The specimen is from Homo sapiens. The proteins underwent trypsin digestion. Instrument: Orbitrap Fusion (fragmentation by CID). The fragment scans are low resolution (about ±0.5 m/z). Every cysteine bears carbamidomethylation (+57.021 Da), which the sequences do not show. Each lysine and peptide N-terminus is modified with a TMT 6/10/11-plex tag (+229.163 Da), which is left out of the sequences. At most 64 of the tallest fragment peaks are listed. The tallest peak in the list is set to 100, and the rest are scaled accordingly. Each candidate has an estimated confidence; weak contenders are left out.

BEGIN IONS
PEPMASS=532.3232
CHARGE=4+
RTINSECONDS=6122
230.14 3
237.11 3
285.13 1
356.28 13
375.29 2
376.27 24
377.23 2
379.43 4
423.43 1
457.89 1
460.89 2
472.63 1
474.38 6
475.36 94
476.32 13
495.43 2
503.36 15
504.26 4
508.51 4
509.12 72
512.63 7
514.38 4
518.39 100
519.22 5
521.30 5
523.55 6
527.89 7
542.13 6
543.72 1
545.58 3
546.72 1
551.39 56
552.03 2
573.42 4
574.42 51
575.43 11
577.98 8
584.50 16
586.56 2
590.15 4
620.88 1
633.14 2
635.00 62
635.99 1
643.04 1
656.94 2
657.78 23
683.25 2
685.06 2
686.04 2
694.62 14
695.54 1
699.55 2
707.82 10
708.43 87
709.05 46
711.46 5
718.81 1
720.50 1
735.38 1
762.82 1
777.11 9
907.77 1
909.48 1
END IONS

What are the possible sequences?
KGIYSFNFHVVK
Reliability: very high

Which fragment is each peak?
376.27 y1, 475.36 y2, 574.42 y3, 711.46 y4, 356.28 y4^2, 379.43 b3^2, 460.89 b4^2, 577.98 b6^2, 635.00 b7^2, 708.43 b8^2, 777.11 b9^2, 518.39 b9^3, 551.39 b10^3, 584.50 b11^3, 377.23 y1 13C, 476.32 y2 13C, 575.43 y3 13C